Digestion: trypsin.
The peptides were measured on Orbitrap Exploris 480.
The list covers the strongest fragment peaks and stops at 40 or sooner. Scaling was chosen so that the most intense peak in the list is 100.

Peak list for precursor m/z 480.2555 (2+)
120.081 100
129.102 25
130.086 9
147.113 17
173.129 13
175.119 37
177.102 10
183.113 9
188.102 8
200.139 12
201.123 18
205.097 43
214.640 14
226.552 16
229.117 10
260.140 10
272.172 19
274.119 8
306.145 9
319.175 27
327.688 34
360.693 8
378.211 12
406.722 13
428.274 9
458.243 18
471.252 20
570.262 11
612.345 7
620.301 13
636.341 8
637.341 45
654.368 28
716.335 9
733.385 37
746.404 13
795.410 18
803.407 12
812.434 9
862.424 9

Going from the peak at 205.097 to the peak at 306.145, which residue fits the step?
Gap 101.048: threonine (T), residue mass 101.048.

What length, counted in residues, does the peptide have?
It contains 8 residues.

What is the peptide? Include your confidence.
{"FGTPERPR": "very high"}

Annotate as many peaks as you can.
Imm-F (120.081), y1 (175.119), a2 (177.102), b2 (205.097), y2 (272.172), b3 (306.145), y5-NH3(2+) (319.175), y5(2+) (327.688), y6(2+) (378.211), y7(2+) (406.722), y3 (428.274), p-H2O(2+) (471.252), y5-NH3 (637.341), y5 (654.368), y7-NH3 (795.410), y7 (812.434)

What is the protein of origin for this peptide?
Large ribosomal subunit protein uL18 (rplR, H9UD81), residues 23 to 30.